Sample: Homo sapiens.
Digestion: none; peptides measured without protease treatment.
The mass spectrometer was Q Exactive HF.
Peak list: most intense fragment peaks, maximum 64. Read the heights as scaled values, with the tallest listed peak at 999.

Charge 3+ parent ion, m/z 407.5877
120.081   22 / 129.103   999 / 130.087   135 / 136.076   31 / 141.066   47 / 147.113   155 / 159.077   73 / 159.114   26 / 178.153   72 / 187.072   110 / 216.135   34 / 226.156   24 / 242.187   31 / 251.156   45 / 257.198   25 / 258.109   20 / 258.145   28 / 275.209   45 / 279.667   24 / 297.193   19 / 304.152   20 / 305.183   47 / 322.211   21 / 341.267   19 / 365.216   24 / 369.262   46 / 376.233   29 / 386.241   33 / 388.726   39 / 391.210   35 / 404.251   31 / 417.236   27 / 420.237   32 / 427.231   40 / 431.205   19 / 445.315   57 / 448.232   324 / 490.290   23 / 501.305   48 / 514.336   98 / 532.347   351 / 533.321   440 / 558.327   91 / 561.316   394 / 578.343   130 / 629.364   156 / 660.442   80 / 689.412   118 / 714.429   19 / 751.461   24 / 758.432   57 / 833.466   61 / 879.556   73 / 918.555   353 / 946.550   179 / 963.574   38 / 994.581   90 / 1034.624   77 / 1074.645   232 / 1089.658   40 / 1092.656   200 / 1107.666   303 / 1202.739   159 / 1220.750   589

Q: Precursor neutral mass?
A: Applying (m/z − 1.00728) × 3 yields 1219.741 Da.

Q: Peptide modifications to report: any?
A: Modifications to report: none.

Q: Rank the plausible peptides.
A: RAYGLKSGLKK
Chance of being right: 99%

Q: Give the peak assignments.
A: y1-18 at 129.103, y1-17 at 130.087, imm. Y at 136.076, y1 at 147.113, y2-18 at 257.198, int. SGL at 258.145, y2 at 275.209, y6-17^2 at 322.211, int. GLKS at 386.241, b7^2 at 388.726, b3 at 391.210, b8^2 at 417.236, a4 at 420.237, b4-17 at 431.205, y4 at 445.315, b4 at 448.232, y5-18 at 514.336, y5 at 532.347, a5 at 533.321, b5 at 561.316, y6 at 660.442, b6 at 689.412, b7-18 at 758.432, b8 at 833.466, a9 at 918.555, b9 at 946.550, b10 at 1074.645, precursor at 1220.750

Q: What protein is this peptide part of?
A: X-ray repair cross-complementing protein 6 (XRCC6, P12956), residues 586 to 596.

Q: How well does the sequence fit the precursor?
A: Computed m/z 407.5873, giving +1.0 ppm error.